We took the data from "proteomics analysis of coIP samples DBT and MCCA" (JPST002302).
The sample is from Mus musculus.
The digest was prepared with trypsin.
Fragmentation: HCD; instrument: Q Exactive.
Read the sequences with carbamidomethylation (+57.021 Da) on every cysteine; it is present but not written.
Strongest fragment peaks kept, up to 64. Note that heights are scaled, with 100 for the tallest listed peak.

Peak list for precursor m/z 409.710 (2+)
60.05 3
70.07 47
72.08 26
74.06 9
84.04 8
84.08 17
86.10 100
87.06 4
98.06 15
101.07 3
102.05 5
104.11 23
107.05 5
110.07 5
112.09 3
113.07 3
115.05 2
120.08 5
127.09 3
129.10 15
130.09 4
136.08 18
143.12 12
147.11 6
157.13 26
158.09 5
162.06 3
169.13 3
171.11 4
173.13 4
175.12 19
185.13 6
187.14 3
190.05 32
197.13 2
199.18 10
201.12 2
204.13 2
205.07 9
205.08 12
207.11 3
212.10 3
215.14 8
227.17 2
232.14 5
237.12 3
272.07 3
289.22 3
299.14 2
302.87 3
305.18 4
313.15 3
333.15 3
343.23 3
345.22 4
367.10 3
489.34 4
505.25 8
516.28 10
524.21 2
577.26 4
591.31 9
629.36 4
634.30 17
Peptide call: [Acetyl]-M[Oxidation]LPNTGK (confidence 0.90)
Molecular formula: C34H59N9O12S | Theoretical neutral mass: 817.4004 Da | Matched intensity: 44% | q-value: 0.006 | Precursor neutral mass: 817.405 Da | Order not fixed by the main ion series: P3-N4
Interpreted peaks:
- 70.07: Imm-P
- 74.06: Imm-T
- 84.08: Imm-K-NH3
- 86.10: Imm-L/I
- 87.06: Imm-N
- 129.10: y1-H2O+
- 130.09: y1-NH3+
- 147.11: y1+
- 162.06: a1+
- 190.05: b1+
- 204.13: y2+
- 305.18: y3+
- 313.15: int(PNT)
- 516.28: y5+
- 629.36: y6+